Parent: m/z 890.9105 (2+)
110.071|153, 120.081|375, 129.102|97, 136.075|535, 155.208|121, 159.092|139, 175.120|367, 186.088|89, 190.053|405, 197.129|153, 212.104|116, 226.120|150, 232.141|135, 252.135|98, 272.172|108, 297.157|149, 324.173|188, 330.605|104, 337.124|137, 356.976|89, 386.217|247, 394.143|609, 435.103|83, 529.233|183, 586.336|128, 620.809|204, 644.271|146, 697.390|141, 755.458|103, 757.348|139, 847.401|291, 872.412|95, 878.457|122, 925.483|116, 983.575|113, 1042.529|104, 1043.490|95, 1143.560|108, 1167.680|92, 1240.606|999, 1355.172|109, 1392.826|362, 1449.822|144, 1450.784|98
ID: (+42.01)-M(+15.99)FGFPTATLLDC(+57.02)HGR
Conf.: confident
Precursor mass error: -0.5 ppm | Matched intensity: 48% | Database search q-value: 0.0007 | Stretches of unproven order: T6-L9, L10-D11, C12-H13
Labelled peaks:
110.071|153 (H immonium), 120.081|375 (F immonium), 129.102|97 (none), 136.075|535 (none), 155.208|121 (none), 159.092|139 (none), 175.120|367 (y1), 186.088|89 (none), 190.053|405 (b1), 197.129|153 (none), 212.104|116 (none), 226.120|150 (none), 232.141|135 (y2), 252.135|98 (none), 272.172|108 (none), 297.157|149 (none), 324.173|188 (none), 330.605|104 (none), 337.124|137 (b2), 356.976|89 (none), 386.217|247 (none), 394.143|609 (b3), 435.103|83 (none), 529.233|183 (y4), 586.336|128 (none), 620.809|204 (y11(2+)), 644.271|146 (none), 697.390|141 (none), 755.458|103 (none), 757.348|139 (y6), 847.401|291 (b8-64), 872.412|95 (none), 878.457|122 (none), 925.483|116 (none), 983.575|113 (none), 1042.529|104 (none), 1043.490|95 (none), 1143.560|108 (y10), 1167.680|92 (none), 1240.606|999 (y11), 1355.172|109 (none), 1392.826|362 (none), 1449.822|144 (none), 1450.784|98 (none)

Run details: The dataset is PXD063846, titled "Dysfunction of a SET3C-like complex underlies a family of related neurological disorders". Taxon: Mus musculus. Protein digestion was performed with trypsin. How were the ions fragmented? By HCD.